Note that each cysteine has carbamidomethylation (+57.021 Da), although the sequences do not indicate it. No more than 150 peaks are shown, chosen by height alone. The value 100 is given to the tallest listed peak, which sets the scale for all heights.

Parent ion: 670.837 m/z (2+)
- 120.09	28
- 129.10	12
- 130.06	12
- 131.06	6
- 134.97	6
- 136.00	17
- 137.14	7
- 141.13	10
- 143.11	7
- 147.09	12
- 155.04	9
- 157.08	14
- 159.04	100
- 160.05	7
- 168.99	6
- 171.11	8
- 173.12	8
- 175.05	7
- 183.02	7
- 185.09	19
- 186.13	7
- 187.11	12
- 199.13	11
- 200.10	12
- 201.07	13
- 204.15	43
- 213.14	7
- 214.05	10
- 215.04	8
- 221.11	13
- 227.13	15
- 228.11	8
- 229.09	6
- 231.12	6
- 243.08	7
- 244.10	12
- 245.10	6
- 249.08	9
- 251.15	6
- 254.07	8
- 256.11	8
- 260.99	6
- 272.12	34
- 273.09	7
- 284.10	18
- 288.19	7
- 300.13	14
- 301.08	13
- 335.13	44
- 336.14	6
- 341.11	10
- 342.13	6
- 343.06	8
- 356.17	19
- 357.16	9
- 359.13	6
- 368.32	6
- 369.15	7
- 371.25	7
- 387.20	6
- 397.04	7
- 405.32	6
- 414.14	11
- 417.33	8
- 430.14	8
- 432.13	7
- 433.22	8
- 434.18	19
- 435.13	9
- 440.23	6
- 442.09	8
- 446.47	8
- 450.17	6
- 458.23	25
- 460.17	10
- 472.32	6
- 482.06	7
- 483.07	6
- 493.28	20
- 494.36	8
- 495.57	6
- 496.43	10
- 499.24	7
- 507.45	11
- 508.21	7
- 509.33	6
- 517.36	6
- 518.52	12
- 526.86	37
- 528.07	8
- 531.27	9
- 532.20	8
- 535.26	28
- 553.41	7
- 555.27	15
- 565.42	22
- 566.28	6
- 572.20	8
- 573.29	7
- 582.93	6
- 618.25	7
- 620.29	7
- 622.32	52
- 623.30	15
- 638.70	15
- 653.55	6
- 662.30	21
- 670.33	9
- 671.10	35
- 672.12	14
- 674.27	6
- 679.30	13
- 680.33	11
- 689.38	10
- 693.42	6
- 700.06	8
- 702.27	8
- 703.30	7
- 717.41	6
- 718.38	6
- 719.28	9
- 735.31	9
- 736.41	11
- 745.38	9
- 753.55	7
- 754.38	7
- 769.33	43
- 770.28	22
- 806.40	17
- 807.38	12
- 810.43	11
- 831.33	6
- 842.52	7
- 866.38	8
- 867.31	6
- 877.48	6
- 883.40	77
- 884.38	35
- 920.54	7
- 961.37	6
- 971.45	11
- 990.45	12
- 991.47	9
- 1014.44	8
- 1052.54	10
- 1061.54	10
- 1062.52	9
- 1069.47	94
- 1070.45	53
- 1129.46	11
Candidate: TGIWNFSTVMGK
Chance of being right: 99%
Lower-ranked matches: none close
Elemental formula: C61H93N15O17S
Monoisotopic mass: 1339.6595 Da
Bonds covered: 9 of 11
Protein match: Transaminated amino acid decarboxylase (ARO10, Q06408)
Neutral mass: 1339.659 Da
Peak annotations:
mz,ion
147.09,y1
204.15,y2
335.13,y3
434.18,y4
535.26,y5
622.32,y6
769.33,y7
883.40,y8
1069.47,y9
272.12,b3
458.23,b4
572.20,b5
719.28,b6
806.40,b7
129.10,y1-H2O
130.06,y1-NH3
187.11,y2-NH3
866.38,y8-NH3
141.13,b2-H2O
254.07,b3-H2O
440.23,b4-H2O
555.27,b5-NH3
702.27,b6-NH3
244.10,a3
430.14,a4
120.09,immonium F
623.30,y6+i
770.28,y7+i
884.38,y8+i
1070.45,y9+i

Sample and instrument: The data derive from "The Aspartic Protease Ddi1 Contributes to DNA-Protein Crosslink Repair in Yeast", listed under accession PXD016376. The sample was taken from Saccharomyces cerevisiae. Recorded for this sample: material: chromatin fraction. The proteins underwent trypsin digestion. The instrument in this experiment was Orbitrap Fusion; ions were fragmented by HCD. Fragments were measured at unit resolution, so match them within 0.5 m/z.